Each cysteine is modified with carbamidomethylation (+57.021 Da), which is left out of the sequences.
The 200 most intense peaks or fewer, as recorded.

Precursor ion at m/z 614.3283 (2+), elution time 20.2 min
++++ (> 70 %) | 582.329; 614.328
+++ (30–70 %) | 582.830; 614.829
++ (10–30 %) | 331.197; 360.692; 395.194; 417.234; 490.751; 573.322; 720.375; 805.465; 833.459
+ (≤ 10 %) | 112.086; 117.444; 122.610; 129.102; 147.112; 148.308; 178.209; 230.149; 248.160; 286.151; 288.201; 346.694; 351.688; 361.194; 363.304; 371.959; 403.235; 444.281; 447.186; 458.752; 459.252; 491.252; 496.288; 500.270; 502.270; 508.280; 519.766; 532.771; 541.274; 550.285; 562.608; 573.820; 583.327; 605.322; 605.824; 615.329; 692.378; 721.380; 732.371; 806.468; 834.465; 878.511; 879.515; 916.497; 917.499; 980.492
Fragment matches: immonium R-NH3 112.09; y1-H2O 129.10; y1 147.11; y2-H2O 230.15; y2 248.16; b2 286.15; y3-CH4SO 331.20; b6-H2O(2+) 351.69; b6(2+) 360.69; b6(2+) M+1 361.19; y3 395.19; b7(2+) 417.23; y4-CH4SO 444.28; b8(2+) 490.75; b8(2+) M+1 491.25; b4 496.29; y4 508.28; b9(2+) 541.27; prec-CH4SO(2+) 582.33; prec-CH4SO(2+) M+1 582.83; prec-CH4SO(2+) M+2 583.33; prec-H2O(2+) 605.32; prec-H2O(2+) M+1 605.82; prec(2+) 614.33; prec(2+) M+1 614.83; prec(2+) M+2 615.33; a6 692.38; b6 720.38; b6 M+1 721.38; y6 732.37; a7 805.47; a7 M+1 806.47; b7 833.46; b7 M+1 834.47; y8-CH4SO 878.51; y8-CH4SO M+1 879.52; b8-CH4SO 916.50; b8 980.49
Candidate: REPISHIM[+15.9949]TK, 99%
PTMs: oxidation on M8
Calculated mass: 1226.6441 Da
Precursor mass error: -1.7 ppm
Intensity explained: 86%
Backbone bonds with an ion: 6 of 9
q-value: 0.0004
Protein match: CBS domain containing protein (Fjoh_1068, A5FL09)
Position in protein: 4-13
Precursor neutral mass: 1226.642 Da
Order not fixed by the main ion series: R1-E2, P3-I4, S5-H6

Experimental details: Source organism: Flavobacterium johnsoniae UW101. The sample: strain: UW101; extract: SDS-PAGE gel bands, trypsin digest. For digestion, trypsin was used. Spectra from Orbitrap Fusion Lumos.